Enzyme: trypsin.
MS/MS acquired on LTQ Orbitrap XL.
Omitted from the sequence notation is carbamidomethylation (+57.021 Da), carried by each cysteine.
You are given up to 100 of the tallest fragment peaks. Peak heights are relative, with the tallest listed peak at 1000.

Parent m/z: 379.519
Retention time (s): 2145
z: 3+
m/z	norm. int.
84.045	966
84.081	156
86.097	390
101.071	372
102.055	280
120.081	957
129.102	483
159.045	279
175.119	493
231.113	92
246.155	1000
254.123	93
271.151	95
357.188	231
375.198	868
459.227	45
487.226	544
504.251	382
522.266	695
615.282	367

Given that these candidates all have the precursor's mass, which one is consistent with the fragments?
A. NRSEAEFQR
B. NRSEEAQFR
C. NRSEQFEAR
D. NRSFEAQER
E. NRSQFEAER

C, peptide NRSEQFEAR. b and y ions with a match: 3 for A, 3 for B, 7 for C, 2 for D and 4 for E.

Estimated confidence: confident
Peak identities: {"246.155": "y2", "84.045": "imm. E-H2O", "120.081": "imm. F", "375.198": "y3", "522.266": "y4", "487.226": "b4", "175.119": "y1", "504.251": "y4-H2O", "101.071": "imm. Q", "615.282": "b5", "102.055": "imm. E", "357.188": "y3-H2O", "271.151": "b2", "254.123": "b2-NH3", "459.227": "a4"}